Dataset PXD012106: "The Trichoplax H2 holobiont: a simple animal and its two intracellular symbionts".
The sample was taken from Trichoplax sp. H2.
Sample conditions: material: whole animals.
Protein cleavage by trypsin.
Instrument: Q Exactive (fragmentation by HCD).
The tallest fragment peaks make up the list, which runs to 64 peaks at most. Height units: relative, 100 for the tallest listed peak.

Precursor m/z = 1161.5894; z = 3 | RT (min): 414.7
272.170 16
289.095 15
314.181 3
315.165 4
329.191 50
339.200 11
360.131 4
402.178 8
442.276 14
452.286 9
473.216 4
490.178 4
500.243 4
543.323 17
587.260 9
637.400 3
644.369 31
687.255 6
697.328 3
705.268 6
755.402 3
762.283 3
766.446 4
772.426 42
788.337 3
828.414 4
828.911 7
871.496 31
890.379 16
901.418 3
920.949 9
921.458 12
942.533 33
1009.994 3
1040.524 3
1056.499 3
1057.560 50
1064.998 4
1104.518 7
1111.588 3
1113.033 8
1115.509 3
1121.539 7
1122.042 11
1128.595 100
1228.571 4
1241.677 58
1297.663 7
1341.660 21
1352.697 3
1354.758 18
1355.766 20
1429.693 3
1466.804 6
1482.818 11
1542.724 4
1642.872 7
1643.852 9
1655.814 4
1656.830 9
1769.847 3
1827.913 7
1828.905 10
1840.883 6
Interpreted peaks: y2 (272.170); y3 (329.191); y4 (442.276); y5 (543.323); y6 (644.369); y7 (772.426); y8 (871.496); y9 (942.533); y10 (1057.560); y11 (1128.595); y12 (1241.677); y13 (1354.758); y14 (1482.818); y15 (1642.872); y17 (1827.913); b5 (490.178); b7 (705.268); b8 (762.283); b9 (890.379); b12 (1228.571); b13 (1341.660); b15 (1542.724); b16 (1655.814); b16²⁺ (828.414); b17 (1769.847); b18 (1840.883); b18²⁺ (920.949); b20²⁺ (1064.998); b21²⁺ (1121.539); y7-NH3 (755.402); y10-NH3 (1040.524); b7-H2O (687.255); b21-NH3²⁺ (1113.033); internal-C(cam)Q (289.095); internal-QGK (314.181); internal-ISN (315.165); internal-PQL (339.200); internal-AC(cam)Q (360.131); internal-C(cam)QL (402.178); internal-PQLI (452.286); internal-AC(cam)QL (473.216); b16²⁺ isotope (828.911); b18²⁺ isotope (921.458); b21²⁺ isotope (1122.042); y13 isotope (1355.766); y17 isotope (1828.905)
Possible sequences: {"DGTDTSQGKPQLISNINAC(cam)QLIADAVQTTLGPR": 0.99}
Mods: carbamidomethylation on C19 | Calculated mass: 3481.7471 Da | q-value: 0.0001 | Neutral mass: 3481.746 Da | Order not fixed by the main ion series: D1-T5, S6-Q7, P10-L12, S14-N15, P32-R33